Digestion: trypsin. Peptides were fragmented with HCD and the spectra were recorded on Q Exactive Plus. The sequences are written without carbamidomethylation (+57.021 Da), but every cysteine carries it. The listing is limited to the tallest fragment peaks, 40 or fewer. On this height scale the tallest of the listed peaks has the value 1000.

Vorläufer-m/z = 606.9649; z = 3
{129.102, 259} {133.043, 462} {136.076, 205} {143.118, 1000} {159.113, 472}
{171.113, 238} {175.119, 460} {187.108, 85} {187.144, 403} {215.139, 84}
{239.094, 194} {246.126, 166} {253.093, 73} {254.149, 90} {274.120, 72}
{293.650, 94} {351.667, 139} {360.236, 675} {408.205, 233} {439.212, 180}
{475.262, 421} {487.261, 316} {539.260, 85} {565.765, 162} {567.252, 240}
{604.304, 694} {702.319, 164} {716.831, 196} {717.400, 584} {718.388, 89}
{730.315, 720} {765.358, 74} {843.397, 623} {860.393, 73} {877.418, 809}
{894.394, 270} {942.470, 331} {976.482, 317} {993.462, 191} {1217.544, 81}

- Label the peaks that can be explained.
  133.043: C(cam) immonium
136.076: Y immonium
159.113: a2
175.119: y1
187.108: b2
246.126: internal CL-CO
253.093: internal HD
274.120: internal CL
293.650: y5-H2O(2+)
360.236: y3
439.212: y7(2+)
475.262: y4
539.260: a5
567.252: b5
604.304: y5
702.319: a6
730.315: b6
843.397: b7
860.393: y7-NH3
877.418: y7
942.470: b8
976.482: y8

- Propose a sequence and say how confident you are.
  SVQHDYIVCLEDGKR (confident)

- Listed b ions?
  b2, b5, b6, b7 and b8.